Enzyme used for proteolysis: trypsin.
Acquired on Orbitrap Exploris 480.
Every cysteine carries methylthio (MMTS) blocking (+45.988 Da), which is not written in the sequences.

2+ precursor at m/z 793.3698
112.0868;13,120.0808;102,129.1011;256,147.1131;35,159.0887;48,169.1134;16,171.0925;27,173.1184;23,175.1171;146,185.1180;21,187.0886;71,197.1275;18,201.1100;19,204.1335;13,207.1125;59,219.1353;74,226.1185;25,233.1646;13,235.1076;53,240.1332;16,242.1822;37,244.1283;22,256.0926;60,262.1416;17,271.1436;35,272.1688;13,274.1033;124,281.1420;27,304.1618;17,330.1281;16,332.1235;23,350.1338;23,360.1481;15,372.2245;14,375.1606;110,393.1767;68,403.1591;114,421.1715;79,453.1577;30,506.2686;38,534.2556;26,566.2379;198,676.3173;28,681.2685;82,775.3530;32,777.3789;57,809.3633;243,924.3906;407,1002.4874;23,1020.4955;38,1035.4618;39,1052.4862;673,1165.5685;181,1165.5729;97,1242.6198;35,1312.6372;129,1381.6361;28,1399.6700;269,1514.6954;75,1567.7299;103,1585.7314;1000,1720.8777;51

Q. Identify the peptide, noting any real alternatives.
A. ADSFIKDKDICER
Estimated confidence: high, 99%

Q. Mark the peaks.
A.
p: 1585.7314
y8: 1052.4862
y7: 924.3906
y11: 1399.6700
y6: 809.3633
y4: 566.2379
y9: 1165.5685
y1: 175.1171
y10: 1312.6372
b3: 274.1033
b4-H2O: 403.1591
immonium F: 120.0808
y5: 681.2685
b4: 421.1715
y12: 1514.6954
a4: 393.1767
b3-H2O: 256.0926
int(SF-CO): 207.1125
b7: 777.3789
int(SF): 235.1076
y8-NH3: 1035.4618
b9: 1020.4955
y3: 453.1577
b5: 534.2556
b9-H2O: 1002.4874
int(DSF-H2O): 332.1235
int(DSF): 350.1338
int(KD): 244.1283
y2: 304.1618
int(KDK): 372.2245
immonium R-NH3: 112.0868

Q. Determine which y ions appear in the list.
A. y1, y2, y3, y4, y5, y6, y7, y8, y9, y10, y11 and y12.